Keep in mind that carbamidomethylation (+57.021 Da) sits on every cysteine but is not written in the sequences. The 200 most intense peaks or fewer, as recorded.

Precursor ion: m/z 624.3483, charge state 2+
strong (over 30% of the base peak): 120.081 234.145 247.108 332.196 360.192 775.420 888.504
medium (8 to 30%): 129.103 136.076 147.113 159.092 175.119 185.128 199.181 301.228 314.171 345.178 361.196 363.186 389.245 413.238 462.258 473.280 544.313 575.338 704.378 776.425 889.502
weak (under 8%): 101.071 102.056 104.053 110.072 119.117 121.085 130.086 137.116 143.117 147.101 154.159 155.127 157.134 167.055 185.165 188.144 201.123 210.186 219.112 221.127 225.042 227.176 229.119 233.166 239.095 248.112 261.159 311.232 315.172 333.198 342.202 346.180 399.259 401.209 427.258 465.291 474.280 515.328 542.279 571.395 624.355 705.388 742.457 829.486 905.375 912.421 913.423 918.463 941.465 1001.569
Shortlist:
1. [+42.0106]-GFIIAEIVESK, probability 99%
Chemical formula: C58H94N12O18 | Error: +0.9 ppm | Intensity explained: 82% | Protein's organism: Homo sapiens | Precursor neutral mass: 1246.682 Da | Residues the ladder does not order: G1-F2
Assignments:
m/z 147.113: y1
m/z 234.145: y2
m/z 363.186: y3
m/z 462.258: y4
m/z 575.338: y5
m/z 704.378: y6
m/z 775.420: y7
m/z 888.504: y8
m/z 247.108: b2
m/z 360.192: b3
m/z 473.280: b4
m/z 544.313: b5
m/z 129.103: y1-18
m/z 130.086: y1-17
m/z 345.178: y3-18
m/z 219.112: a2
m/z 332.196: a3
m/z 157.134: IA-28 internal
m/z 185.128: IA internal
m/z 199.181: II-28 internal
m/z 201.123: VE-28 internal
m/z 227.176: II internal
m/z 229.119: VE internal
m/z 233.166: FI-28 internal
m/z 261.159: FI internal
m/z 314.171: IAE internal
m/z 342.202: EIV internal
m/z 413.238: AEIV internal
m/z 427.258: IIAE internal
m/z 102.056: immonium E
m/z 120.081: immonium F
m/z 121.085: immonium F isotope
m/z 248.112: b2 isotope
m/z 315.172: IAE internal isotope
m/z 333.198: a3 isotope
m/z 346.180: y3-18 isotope
m/z 361.196: b3 isotope
m/z 474.280: b4 isotope
m/z 705.388: y6 isotope
m/z 776.425: y7 isotope
m/z 889.502: y8 isotope

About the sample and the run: The sample was obtained from Homo sapiens. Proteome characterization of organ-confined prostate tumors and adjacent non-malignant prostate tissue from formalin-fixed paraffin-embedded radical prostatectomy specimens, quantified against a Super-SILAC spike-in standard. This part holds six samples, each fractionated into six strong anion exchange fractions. Sample conditions: material: prostate tissue, FFPE radical prostatectomy; method: Super-SILAC spike-in standard, Q Exactive; extract: whole cell protein extract, FASP digest, SAX fractionation. Digestion protease: trypsin. Fragmentation by HCD.